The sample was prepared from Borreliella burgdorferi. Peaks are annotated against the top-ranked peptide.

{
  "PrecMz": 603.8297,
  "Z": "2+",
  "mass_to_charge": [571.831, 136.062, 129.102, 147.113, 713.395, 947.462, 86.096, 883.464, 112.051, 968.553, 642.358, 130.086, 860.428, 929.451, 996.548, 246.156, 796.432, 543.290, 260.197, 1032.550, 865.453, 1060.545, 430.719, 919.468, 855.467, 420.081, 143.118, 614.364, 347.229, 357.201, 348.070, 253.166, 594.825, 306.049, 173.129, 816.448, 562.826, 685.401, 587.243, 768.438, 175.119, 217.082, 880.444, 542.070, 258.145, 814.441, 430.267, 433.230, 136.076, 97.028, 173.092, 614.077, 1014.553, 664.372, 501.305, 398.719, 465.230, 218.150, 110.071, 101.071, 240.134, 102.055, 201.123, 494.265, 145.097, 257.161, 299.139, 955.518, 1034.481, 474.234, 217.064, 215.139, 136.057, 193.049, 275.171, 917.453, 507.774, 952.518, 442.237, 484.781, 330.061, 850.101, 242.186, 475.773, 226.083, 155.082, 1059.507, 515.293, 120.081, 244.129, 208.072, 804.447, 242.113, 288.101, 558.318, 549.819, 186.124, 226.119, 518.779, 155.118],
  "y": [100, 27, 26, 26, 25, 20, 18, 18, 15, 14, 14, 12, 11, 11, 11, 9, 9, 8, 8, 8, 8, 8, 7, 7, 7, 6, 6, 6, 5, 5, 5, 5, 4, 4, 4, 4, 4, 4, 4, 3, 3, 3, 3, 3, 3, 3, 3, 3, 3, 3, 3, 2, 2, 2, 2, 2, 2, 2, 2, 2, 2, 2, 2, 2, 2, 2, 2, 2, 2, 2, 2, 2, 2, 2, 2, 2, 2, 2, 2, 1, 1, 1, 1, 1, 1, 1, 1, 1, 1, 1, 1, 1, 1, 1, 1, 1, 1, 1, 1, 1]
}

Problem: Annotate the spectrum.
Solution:
y(1) 147.113
y(2) 260.197
y(3) 347.229
b(2) 217.082
b(5) 614.364
b(7) 860.428
b(7)++ 430.719
b(8) 947.462
b(8)++ 474.234
b(9) 1060.545
y(1)-H2O 129.102
y(1)-NH3 130.086
y(2)-H2O 242.186
b(8)-H2O 929.451
b(8)-H2O++ 465.230
a(8) 919.468
a(9) 1032.550
p-H2O++ 594.825
immonium L/I 86.096
immonium E 102.055

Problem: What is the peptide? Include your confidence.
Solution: SEIKRN(deam)MSLK
Estimated confidence: 99%